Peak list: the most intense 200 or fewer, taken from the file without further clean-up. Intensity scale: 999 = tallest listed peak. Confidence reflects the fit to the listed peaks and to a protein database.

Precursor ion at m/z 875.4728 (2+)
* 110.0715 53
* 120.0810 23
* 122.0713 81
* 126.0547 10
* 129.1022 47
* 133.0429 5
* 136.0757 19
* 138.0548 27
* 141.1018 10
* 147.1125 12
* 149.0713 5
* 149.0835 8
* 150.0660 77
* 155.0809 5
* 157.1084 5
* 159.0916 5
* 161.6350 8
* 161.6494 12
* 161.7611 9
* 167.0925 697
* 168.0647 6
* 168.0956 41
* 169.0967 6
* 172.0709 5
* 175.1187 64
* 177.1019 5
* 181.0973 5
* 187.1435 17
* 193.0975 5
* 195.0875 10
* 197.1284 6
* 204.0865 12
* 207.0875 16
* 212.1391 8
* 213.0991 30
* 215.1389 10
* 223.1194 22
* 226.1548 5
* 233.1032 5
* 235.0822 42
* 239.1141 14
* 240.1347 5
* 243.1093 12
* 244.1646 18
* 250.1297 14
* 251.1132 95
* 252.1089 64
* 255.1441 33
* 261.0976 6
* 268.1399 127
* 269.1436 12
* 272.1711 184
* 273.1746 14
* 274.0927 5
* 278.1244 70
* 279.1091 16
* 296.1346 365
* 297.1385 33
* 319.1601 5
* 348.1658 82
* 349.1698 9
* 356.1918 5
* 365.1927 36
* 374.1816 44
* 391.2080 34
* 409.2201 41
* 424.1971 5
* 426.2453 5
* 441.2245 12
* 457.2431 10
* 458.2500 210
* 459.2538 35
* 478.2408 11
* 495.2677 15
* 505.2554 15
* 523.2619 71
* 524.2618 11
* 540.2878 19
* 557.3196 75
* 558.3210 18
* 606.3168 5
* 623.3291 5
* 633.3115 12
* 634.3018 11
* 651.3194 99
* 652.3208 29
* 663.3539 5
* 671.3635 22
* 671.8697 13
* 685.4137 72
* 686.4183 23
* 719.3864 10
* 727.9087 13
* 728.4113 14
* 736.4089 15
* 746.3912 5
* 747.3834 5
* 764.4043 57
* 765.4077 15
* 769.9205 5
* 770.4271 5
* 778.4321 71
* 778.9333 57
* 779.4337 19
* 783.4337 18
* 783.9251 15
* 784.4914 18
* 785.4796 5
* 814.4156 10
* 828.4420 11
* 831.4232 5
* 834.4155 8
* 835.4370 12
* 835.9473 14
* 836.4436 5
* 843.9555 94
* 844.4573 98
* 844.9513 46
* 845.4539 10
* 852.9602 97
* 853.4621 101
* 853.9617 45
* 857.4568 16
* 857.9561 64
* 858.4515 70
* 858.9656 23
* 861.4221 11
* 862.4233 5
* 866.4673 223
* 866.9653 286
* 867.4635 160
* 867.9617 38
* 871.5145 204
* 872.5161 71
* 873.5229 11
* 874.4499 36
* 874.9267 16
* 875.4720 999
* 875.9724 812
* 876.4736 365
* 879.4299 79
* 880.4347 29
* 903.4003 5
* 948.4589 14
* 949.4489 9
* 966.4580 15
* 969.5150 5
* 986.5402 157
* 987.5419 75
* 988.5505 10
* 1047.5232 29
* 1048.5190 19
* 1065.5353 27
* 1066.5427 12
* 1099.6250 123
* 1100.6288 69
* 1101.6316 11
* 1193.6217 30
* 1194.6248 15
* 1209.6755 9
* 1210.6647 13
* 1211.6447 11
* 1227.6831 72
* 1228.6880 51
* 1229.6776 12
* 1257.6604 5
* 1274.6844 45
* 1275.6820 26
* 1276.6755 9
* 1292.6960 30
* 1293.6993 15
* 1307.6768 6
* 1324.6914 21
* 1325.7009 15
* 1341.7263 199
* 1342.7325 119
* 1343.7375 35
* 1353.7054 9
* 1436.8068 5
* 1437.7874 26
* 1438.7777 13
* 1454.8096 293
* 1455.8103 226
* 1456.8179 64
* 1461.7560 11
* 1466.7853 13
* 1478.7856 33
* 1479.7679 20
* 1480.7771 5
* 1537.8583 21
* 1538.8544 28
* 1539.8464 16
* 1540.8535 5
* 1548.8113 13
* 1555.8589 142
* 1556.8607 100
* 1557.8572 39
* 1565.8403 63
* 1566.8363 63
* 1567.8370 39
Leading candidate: H[Carbamidomethyl]TLNQIDSVKVWPR [0.75]; [Carbamidomethyl]-HTLNQIDSVKVWPR [0.10]
Localization is not certain.
Protein's organism: Bos taurus
What each peak is for the leading candidate:
175.1187  y(1) +R
272.1711  y(2) +P
458.2500  y(3) +W
557.3196  y(4) +V
685.4137  y(5) +K
871.5145  y(7) +SV
986.5402  y(8) +D
1099.6250  y(9) +I
1227.6831  y(10) +Q
1341.7263  y(11) +N
671.3635  y(11) 2+
1454.8096  y(12) +L
727.9087  y(12) 2+
1555.8589  y(13) +T
778.4321  y(13) 2+
296.1346  b(2) +H[Carbamidomethyl]T
409.2201  b(3) +L
523.2619  b(4) +N
651.3194  b(5) +Q
764.4043  b(6) +I
879.4299  b(7) +D
966.4580  b(8) +S
1065.5353  b(9) +V
1193.6217  b(10) +K
1292.6960  b(11) +V
1478.7856  b(12) +W
157.1084  y(1)-H2O
255.1441  y(2)-NH3
441.2245  y(3)-NH3
540.2878  y(4)-NH3
969.5150  y(8)-NH3
1209.6755  y(10)-H2O
1210.6647  y(10)-NH3
1324.6914  y(11)-NH3
1436.8068  y(12)-H2O
1437.7874  y(12)-NH3
1537.8583  y(13)-H2O
769.9205  y(13)-NH3 2+
278.1244  b(2)-H2O
391.2080  b(3)-H2O
505.2554  b(4)-H2O
633.3115  b(5)-H2O
746.3912  b(6)-H2O
747.3834  b(6)-NH3
861.4221  b(7)-H2O
948.4589  b(8)-H2O
1047.5232  b(9)-H2O
1274.6844  b(11)-H2O
1461.7560  b(12)-NH3
167.0925  a(1)
268.1399  a(2)
495.2677  a(4)
623.3291  a(5)
736.4089  a(6)
866.4673  p-H2O 2+
866.9653  p-NH3 2+
875.4720  p 2+
187.1435  internal TL-CO
197.1284  internal TL-H2O
215.1389  internal TL
243.1093  internal NQ
356.1918  internal LNQ
457.2431  internal TLNQ
110.0715  imm. H
159.0916  imm. W
168.0956  a(1) isotope
169.0967  a(1) 2nd isotope
269.1436  a(2) isotope
273.1746  y(2) isotope
297.1385  b(2) isotope
459.2538  y(3) isotope
524.2618  b(4) isotope
558.3210  y(4) isotope
652.3208  b(5) isotope
671.8697  y(11) 2+ isotope
686.4183  y(5) isotope
728.4113  y(12) 2+ isotope
765.4077  b(6) isotope
770.4271  y(13)-NH3 2+ isotope
778.9333  y(13) 2+ isotope
779.4337  y(13) 2+ 2nd isotope
862.4233  b(7)-H2O isotope
867.4635  p-NH3 2+ isotope
867.9617  p-NH3 2+ 2nd isotope
872.5161  y(7) isotope
873.5229  y(7) 2nd isotope
875.9724  p 2+ isotope
876.4736  p 2+ 2nd isotope
880.4347  b(7) isotope
987.5419  y(8) isotope
988.5505  y(8) 2nd isotope
1048.5190  b(9)-H2O isotope
1066.5427  b(9) isotope
1100.6288  y(9) isotope
1101.6316  y(9) 2nd isotope
1194.6248  b(10) isotope
1228.6880  y(10) isotope
1275.6820  b(11)-H2O isotope
1276.6755  b(11)-H2O 2nd isotope
1293.6993  b(11) isotope
1325.7009  y(11)-NH3 isotope
1342.7325  y(11) isotope
1343.7375  y(11) 2nd isotope
1455.8103  y(12) isotope
1456.8179  y(12) 2nd isotope
1538.8544  y(13)-H2O isotope
1539.8464  y(13)-H2O 2nd isotope
1540.8535  y(13)-H2O 3rd isotope
1556.8607  y(13) isotope
1557.8572  y(13) 2nd isotope

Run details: Taxonomy: Homo sapiens. Conditions of this sample: strain: LN308 glioblastoma cell line; material: conditioned medium (secretome); medium: serum-free DMEM; extract: ethanol-precipitated proteins, tryptic digest. Enzyme used for proteolysis: trypsin. Spectra from Q Exactive, fragmentation method HCD.